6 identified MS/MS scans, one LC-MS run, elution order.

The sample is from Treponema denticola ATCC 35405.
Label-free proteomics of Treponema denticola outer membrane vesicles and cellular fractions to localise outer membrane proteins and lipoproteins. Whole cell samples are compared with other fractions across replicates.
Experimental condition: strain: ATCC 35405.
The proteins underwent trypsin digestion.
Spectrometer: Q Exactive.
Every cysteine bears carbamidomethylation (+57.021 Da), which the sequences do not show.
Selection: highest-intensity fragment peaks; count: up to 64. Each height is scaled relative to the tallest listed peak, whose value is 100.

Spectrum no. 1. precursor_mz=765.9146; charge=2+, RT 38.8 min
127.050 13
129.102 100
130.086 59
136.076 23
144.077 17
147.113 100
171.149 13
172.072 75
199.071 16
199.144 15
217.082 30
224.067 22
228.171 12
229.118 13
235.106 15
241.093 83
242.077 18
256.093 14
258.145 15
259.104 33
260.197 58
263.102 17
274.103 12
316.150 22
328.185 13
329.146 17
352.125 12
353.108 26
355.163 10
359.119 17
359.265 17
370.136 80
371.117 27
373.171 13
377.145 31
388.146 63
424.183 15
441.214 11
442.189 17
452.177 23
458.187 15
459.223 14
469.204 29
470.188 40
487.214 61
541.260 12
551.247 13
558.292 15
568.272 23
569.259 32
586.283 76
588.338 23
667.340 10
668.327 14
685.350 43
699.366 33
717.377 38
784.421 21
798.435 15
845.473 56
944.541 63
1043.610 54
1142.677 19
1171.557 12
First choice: NGSEVVVKENDVIK via the M+1 peak
How sure: firm, 99%
Mods: none | Residues the ladder does not order: N1-G2, N10-D11
Peak identities:
127.050 13 ?
129.102 100 y(1)-H2O
130.086 59 y(1)-NH3
136.076 23 ?
144.077 17 a(2)
147.113 100 y(1)
171.149 13 int. VV-CO
172.072 75 b(2)
199.071 16 int. SE-H2O
199.144 15 int. VV
217.082 30 int. SE
224.067 22 ?
228.171 12 int. VK
229.118 13 int. EV
235.106 15 ?
241.093 83 b(3)-H2O
242.077 18 b(3)-NH3
256.093 14 int. GSE-H2O
258.145 15 int. KE
259.104 33 b(3)
260.197 58 y(2)
263.102 17 ?
274.103 12 int. GSE
316.150 22 int. SEV
328.185 13 int. EVV
329.146 17 int. NDV
352.125 12 ?
353.108 26 ?
355.163 10 ?
359.119 17 int. END
359.265 17 y(3)
370.136 80 b(4)-H2O
371.117 27 b(4)-NH3
373.171 13 int. GSEV
377.145 31 ?
388.146 63 b(4)
424.183 15 ?
441.214 11 ?
442.189 17 ?
452.177 23 ?
458.187 15 int. ENDV
459.223 14 a(5)
469.204 29 b(5)-H2O
470.188 40 b(5)-NH3
487.214 61 b(5)
541.260 12 ?
551.247 13 ?
558.292 15 a(6)
568.272 23 b(6)-H2O
569.259 32 b(6)-NH3
586.283 76 b(6)
588.338 23 y(5)
667.340 10 b(7)-H2O
668.327 14 b(7)-NH3
685.350 43 b(7)
699.366 33 y(6)-H2O
717.377 38 y(6)
784.421 21 ?
798.435 15 ?
845.473 56 y(7)
944.541 63 y(8)
1043.610 54 y(9)
1142.677 19 y(10)
1171.557 12 b(11)

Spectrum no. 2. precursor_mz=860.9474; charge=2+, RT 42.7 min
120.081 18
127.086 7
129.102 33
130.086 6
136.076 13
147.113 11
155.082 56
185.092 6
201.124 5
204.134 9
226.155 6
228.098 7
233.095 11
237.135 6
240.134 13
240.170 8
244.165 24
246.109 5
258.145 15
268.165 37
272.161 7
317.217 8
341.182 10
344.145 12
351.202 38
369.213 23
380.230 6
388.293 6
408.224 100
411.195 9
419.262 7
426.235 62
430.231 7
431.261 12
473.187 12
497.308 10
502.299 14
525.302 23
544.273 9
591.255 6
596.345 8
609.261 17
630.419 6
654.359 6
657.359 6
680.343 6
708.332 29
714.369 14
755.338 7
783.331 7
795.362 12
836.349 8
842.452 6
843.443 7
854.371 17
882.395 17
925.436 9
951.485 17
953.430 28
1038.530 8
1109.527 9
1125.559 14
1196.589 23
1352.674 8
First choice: [+26.0157]-AGLTGVASSPAESSHVPK
How sure: good, 90%
Mods: an acetaldehyde adduct on the N-terminus | Residues the ladder does not order: A1-G2, P10-E12, S13-V16
Peak identities:
120.081 18 ?
127.086 7 a(2)
129.102 33 y(1)-H2O
130.086 6 y(1)-NH3
136.076 13 ?
147.113 11 y(1)
155.082 56 b(2)
185.092 6 int. SP
201.124 5 ?
204.134 9 ?
226.155 6 y(2)-H2O
228.098 7 int. ASS-H2O
233.095 11 ?
237.135 6 int. HV
240.134 13 int. TGV-H2O
240.170 8 a(3)
244.165 24 y(2)
246.109 5 int. ASS
258.145 15 int. TGV
268.165 37 b(3)
272.161 7 int. GLT
317.217 8 ?
341.182 10 ?
344.145 12 ?
351.202 38 b(4)-H2O
369.213 23 b(4)
380.230 6 ?
388.293 6 ?
408.224 100 b(5)-H2O
411.195 9 int. SSHV
419.262 7 ?
426.235 62 b(5)
430.231 7 ?
431.261 12 ?
473.187 12 ?
497.308 10 a(6)
502.299 14 ?
525.302 23 b(6)
544.273 9 ?
591.255 6 ?
596.345 8 b(7)
609.261 17 int. PAESSH
630.419 6 ?
654.359 6 y(6)
657.359 6 ?
680.343 6 ?
708.332 29 ?
714.369 14 ?
755.338 7 ?
783.331 7 ?
795.362 12 ?
836.349 8 ?
842.452 6 ?
843.443 7 ?
854.371 17 ?
882.395 17 ?
925.436 9 ?
951.485 17 y(9)
953.430 28 ?
1038.530 8 y(10)
1109.527 9 ?
1125.559 14 y(11)
1196.589 23 y(12)
1352.674 8 y(14)

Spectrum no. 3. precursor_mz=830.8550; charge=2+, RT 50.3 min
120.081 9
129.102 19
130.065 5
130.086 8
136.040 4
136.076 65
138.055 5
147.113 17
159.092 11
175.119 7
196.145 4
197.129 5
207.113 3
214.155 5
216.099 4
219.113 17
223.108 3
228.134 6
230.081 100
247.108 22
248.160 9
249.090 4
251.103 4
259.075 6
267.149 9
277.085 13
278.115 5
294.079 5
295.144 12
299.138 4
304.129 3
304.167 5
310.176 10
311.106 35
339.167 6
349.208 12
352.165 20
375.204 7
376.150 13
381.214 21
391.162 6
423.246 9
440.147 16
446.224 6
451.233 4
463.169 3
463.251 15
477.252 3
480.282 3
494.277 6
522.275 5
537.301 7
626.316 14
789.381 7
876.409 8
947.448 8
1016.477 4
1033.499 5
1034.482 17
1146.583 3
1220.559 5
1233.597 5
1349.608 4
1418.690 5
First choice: YM[+15.9949]EWSASYYNTTK via the M+1 peak
How sure: firm, 99%
Mods: oxidation on M2 | Residues the ladder does not order: Y1-M2
Peak identities:
120.081 9 ?
129.102 19 y(1)-H2O
130.065 5 ?
130.086 8 y(1)-NH3
136.040 4 ?
136.076 65 immonium Y
138.055 5 ?
147.113 17 y(1)
159.092 11 immonium W
175.119 7 ?
196.145 4 ?
197.129 5 ?
207.113 3 ?
214.155 5 ?
216.099 4 ?
219.113 17 ?
223.108 3 ?
228.134 6 ?
230.081 100 ?
247.108 22 b(2)-CH4SO
248.160 9 y(2)
249.090 4 ?
251.103 4 ?
259.075 6 ?
267.149 9 ?
277.085 13 ?
278.115 5 ?
294.079 5 ?
295.144 12 ?
299.138 4 ?
304.129 3 ?
304.167 5 ?
310.176 10 ?
311.106 35 b(2)
339.167 6 ?
349.208 12 y(3)
352.165 20 ?
375.204 7 ?
376.150 13 b(3)-CH4SO
381.214 21 ?
391.162 6 ?
423.246 9 ?
440.147 16 b(3)
446.224 6 y(4)-NH3
451.233 4 ?
463.169 3 ?
463.251 15 y(4)
477.252 3 ?
480.282 3 ?
494.277 6 ?
522.275 5 ?
537.301 7 ?
626.316 14 y(5)
789.381 7 y(6)
876.409 8 y(7)
947.448 8 y(8)
1016.477 4 y(9)-H2O
1033.499 5 ?
1034.482 17 y(9)
1146.583 3 ?
1220.559 5 y(10)
1233.597 5 ?
1349.608 4 y(11)
1418.690 5 ?

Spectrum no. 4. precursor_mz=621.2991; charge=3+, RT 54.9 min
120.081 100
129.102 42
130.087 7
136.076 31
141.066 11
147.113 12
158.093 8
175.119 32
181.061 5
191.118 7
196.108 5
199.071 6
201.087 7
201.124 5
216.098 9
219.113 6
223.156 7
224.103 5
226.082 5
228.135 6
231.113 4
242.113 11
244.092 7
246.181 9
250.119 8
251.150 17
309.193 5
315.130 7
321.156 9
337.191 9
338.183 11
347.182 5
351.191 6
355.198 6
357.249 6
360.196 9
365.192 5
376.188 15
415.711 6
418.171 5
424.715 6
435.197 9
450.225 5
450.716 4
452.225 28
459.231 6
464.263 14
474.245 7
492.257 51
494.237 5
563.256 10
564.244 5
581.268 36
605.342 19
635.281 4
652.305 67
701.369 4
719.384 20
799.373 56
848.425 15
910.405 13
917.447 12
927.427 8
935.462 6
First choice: [+26.0157]-GGTLHLNESQFAENYR
How sure: good, 85%
Lower-ranked matches: something else, speculative, 15%
Mods: an acetaldehyde adduct on the N-terminus | Residues the ladder does not order: G1-G2
Peak identities:
120.081 100 immonium F
129.102 42 ?
130.087 7 ?
136.076 31 immonium Y
141.066 11 b(2)
147.113 12 ?
158.093 8 y(1)-NH3
175.119 32 y(1)
181.061 5 ?
191.118 7 int. FA-CO
196.108 5 ?
199.071 6 ?
201.087 7 int. AE
201.124 5 ?
216.098 9 int. SQ
219.113 6 int. FA
223.156 7 int. LH-CO
224.103 5 b(3)-H2O
226.082 5 int. NE-H2O
228.135 6 int. LN
231.113 4 ?
242.113 11 b(3)
244.092 7 int. NE
246.181 9 ?
250.119 8 ?
251.150 17 int. LH
309.193 5 ?
315.130 7 int. AEN
321.156 9 y(2)-NH3
337.191 9 b(4)-H2O
338.183 11 y(2)
347.182 5 ?
351.191 6 b(7)-H2O++
355.198 6 b(4)
357.249 6 ?
360.196 9 b(7)++
365.192 5 int. HLN
376.188 15 ?
415.711 6 b(8)-H2O++
418.171 5 ?
424.715 6 b(8)++
435.197 9 y(3)-NH3
450.225 5 ?
450.716 4 ?
452.225 28 y(3)
459.231 6 b(9)-H2O++
464.263 14 a(5)
474.245 7 b(5)-H2O
492.257 51 b(5)
494.237 5 int. HLNE
563.256 10 y(4)-H2O
564.244 5 y(4)-NH3
581.268 36 y(4)
605.342 19 b(6)
635.281 4 y(5)-NH3
652.305 67 y(5)
701.369 4 b(7)-H2O
719.384 20 b(7)
799.373 56 y(6)
848.425 15 b(8)
910.405 13 y(7)-NH3
917.447 12 b(9)-H2O
927.427 8 y(7)
935.462 6 b(9)

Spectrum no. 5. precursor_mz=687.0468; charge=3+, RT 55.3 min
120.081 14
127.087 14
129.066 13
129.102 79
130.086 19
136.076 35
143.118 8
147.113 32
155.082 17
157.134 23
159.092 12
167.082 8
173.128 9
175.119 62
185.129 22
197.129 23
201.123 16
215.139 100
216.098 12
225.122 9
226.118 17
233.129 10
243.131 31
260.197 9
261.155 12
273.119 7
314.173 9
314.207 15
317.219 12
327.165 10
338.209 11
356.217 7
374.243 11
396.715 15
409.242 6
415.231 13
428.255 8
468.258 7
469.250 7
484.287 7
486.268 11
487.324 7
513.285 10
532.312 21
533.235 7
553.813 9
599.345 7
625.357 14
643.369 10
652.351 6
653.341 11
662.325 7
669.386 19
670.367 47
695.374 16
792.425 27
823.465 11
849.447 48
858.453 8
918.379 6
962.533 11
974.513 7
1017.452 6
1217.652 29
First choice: EIIATNKAPSAIGPYSQGIK via the M+1 peak
How sure: firm, 99%
Mods: none | Residues the ladder does not order: E1-I2, A4-A8, P9-S10, S16-Q17
Peak identities:
120.081 14 ?
127.087 14 int. GP-CO
129.066 13 ?
129.102 79 y(1)-H2O
130.086 19 y(1)-NH3
136.076 35 immonium Y
143.118 8 ?
147.113 32 y(1)
155.082 17 int. GP
157.134 23 int. IA-CO
159.092 12 ?
167.082 8 ?
173.128 9 ?
175.119 62 ?
185.129 22 int. IA
197.129 23 ?
201.123 16 ?
215.139 100 a(2)
216.098 12 int. TN
225.122 9 b(2)-H2O
226.118 17 ?
233.129 10 ?
243.131 31 b(2)
260.197 9 y(2)
261.155 12 ?
273.119 7 int. SQG
314.173 9 ?
314.207 15 ?
317.219 12 y(3)
327.165 10 int. APSA
338.209 11 b(3)-H2O
356.217 7 b(3)
374.243 11 ?
396.715 15 y(7)++
409.242 6 b(4)-H2O
415.231 13 int. ATNK
428.255 8 y(4)-NH3
468.258 7 ?
469.250 7 ?
484.287 7 ?
486.268 11 ?
487.324 7 ?
513.285 10 b(10)++
532.312 21 y(5)
533.235 7 int. PYSQG
553.813 9 ?
599.345 7 ?
625.357 14 ?
643.369 10 ?
652.351 6 ?
653.341 11 ?
662.325 7 ?
669.386 19 ?
670.367 47 ?
695.374 16 y(6)
792.425 27 y(7)
823.465 11 b(8)-H2O
849.447 48 y(8)
858.453 8 ?
918.379 6 ?
962.533 11 y(9)
974.513 7 ?
1017.452 6 ?
1217.652 29 y(12)

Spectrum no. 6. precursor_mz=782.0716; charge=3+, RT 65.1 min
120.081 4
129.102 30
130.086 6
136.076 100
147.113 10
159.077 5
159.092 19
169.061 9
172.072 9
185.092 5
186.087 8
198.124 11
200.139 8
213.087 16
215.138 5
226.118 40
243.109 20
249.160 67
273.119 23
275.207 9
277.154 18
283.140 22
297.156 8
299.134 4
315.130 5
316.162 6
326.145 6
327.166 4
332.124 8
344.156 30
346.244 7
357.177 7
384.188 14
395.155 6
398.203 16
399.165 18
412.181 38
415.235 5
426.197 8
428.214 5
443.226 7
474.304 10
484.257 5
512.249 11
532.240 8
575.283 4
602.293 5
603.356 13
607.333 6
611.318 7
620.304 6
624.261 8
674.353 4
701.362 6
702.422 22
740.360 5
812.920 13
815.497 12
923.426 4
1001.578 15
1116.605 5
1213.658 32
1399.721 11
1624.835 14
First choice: YLTGNAVPQGEPDWIVEQAKK via the M+1 peak
How sure: firm, 99%
Mods: none | Residues the ladder does not order: Y1-L2, T3-A6, P8-Q9, G10-E11, I15-E17
Peak identities:
120.081 4 ?
129.102 30 y(1)-H2O
130.086 6 y(1)-NH3
136.076 100 immonium Y
147.113 10 y(1)
159.077 5 int. TG
159.092 19 immonium W
169.061 9 ?
172.072 9 int. GN
185.092 5 int. PD-CO
186.087 8 int. NA
198.124 11 int. PQ-CO
200.139 8 int. AK
213.087 16 int. PD
215.138 5 int. LT
226.118 40 int. PQ
243.109 20 int. GNA
249.160 67 a(2)
273.119 23 int. TGN
275.207 9 y(2)
277.154 18 b(2)
283.140 22 int. PQG
297.156 8 ?
299.134 4 ?
315.130 5 int. QGE
316.162 6 ?
326.145 6 ?
327.166 4 ?
332.124 8 ?
344.156 30 int. TGNA
346.244 7 y(3)
357.177 7 int. VEQ
384.188 14 ?
395.155 6 ?
398.203 16 ?
399.165 18 int. PDW
412.181 38 int. PQGE
415.235 5 ?
426.197 8 ?
428.214 5 int. VEQA
443.226 7 ?
474.304 10 y(4)
484.257 5 ?
512.249 11 int. PDWI
532.240 8 b(5)-NH3
575.283 4 ?
602.293 5 b(6)-H2O
603.356 13 ?
607.333 6 y(10)++
611.318 7 int. PDWIV
620.304 6 b(6)
624.261 8 int. PQGEPD
674.353 4 ?
701.362 6 b(7)-H2O
702.422 22 ?
740.360 5 int. PDWIVE
812.920 13 y(14)++
815.497 12 y(7)
923.426 4 ?
1001.578 15 y(8)
1116.605 5 y(9)
1213.658 32 y(10)
1399.721 11 y(12)
1624.835 14 y(14)